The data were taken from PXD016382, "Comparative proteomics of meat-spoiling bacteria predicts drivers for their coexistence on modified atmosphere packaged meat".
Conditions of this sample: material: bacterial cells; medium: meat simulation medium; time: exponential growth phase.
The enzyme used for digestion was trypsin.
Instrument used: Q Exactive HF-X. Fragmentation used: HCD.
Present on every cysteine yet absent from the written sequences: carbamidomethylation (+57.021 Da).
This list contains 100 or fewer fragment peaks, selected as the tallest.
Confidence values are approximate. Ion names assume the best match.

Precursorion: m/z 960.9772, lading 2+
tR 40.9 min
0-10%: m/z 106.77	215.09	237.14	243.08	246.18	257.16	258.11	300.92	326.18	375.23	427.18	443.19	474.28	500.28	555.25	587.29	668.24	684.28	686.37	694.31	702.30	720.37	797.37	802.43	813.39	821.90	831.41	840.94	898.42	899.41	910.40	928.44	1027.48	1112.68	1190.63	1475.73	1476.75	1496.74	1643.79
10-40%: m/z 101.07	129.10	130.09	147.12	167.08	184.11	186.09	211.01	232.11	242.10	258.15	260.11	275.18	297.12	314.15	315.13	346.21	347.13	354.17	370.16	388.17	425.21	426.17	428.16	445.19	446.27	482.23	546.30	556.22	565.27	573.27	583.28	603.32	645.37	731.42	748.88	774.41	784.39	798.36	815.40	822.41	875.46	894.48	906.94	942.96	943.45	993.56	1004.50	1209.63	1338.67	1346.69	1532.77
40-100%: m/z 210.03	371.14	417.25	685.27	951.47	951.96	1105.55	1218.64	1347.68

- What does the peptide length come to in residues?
  Peptide length = 17 residues.

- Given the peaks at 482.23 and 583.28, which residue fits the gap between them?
  Difference 101.05, in line with threonine (T) (residue mass 101.05).

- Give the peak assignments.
  101.07 Q immonium, 129.10 y1-18, 130.09 y1-17, 147.12 y1, 246.18 y2, 326.18 a3, 354.17 b3, 425.21 b4, 474.28 y4, 482.23 b5, 565.27 b6-18, 583.28 b6, 603.32 y5, 694.31 b7-18, 720.37 y12^2+, 731.42 y6, 748.88 y13^2+, 784.39 y14^2+, 813.39 b8, 840.94 y15^2+, 894.48 y7, 910.40 b9-18, 951.96 precursor-18^2+, 993.56 y8, 1027.48 b10, 1209.63 y10, 1338.67 y11, 1496.74 y13

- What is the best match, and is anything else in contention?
  [-17.0265]-QELAGTETDVYKENNVK
Confidence: 0.99
Likely also present: QMQGQEITETEVEAAQK [z=2] - 260.11 b2, 275.18 y2, 346.21 y3, 388.17 b3, 417.25 y4, 445.19 b4, 546.30 y5, 645.37 y6, 702.30 b6, 774.41 y7, 875.46 y8, 1004.50 y9, 1105.55 y10, 1218.64 y11, 1347.68 y12, 1532.77 y14